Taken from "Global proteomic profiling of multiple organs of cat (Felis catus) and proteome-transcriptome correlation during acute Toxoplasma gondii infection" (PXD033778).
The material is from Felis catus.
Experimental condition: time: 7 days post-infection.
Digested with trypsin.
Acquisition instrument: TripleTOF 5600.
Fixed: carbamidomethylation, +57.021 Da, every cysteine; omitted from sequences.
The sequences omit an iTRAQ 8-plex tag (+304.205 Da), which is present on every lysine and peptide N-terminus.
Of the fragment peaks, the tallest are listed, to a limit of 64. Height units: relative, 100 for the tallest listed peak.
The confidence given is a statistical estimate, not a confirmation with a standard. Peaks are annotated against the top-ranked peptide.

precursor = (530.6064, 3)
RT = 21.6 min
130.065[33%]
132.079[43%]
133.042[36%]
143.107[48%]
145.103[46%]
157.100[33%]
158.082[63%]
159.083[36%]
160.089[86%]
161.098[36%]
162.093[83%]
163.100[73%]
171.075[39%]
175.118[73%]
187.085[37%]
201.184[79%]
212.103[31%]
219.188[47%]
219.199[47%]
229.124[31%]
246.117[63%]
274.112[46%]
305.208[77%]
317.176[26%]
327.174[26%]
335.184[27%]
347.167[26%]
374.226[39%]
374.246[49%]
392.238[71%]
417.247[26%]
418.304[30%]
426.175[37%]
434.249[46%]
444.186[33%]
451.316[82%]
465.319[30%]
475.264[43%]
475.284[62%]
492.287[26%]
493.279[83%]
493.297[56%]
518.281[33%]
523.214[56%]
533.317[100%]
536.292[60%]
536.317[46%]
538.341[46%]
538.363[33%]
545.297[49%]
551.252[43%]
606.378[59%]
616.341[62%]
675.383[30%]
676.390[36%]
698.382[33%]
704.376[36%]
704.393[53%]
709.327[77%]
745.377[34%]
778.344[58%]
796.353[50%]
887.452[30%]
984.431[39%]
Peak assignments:
m/z 175.118: y1
m/z 347.167: y3
m/z 392.238: b1
m/z 475.284: b2-H2O
m/z 493.297: b2
m/z 551.252: y5
m/z 606.378: b3
m/z 675.383: b4-H2O
m/z 709.327: y7
m/z 778.344: y8-H2O
m/z 796.353: y8
m/z 984.431: y10
Top hit: STLSTSGTGFGDR [0.99]
Molecular formula: C59[13C]7H108N19[15N]O25
Monoisotopic mass: 1588.8000 Da
Explained intensity: 21%
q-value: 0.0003
Taxon: Felis catus
Neutral mass: 1588.797 Da
Stretches of unproven order: S4-T5, G7-T8, G9-F10, G11-D12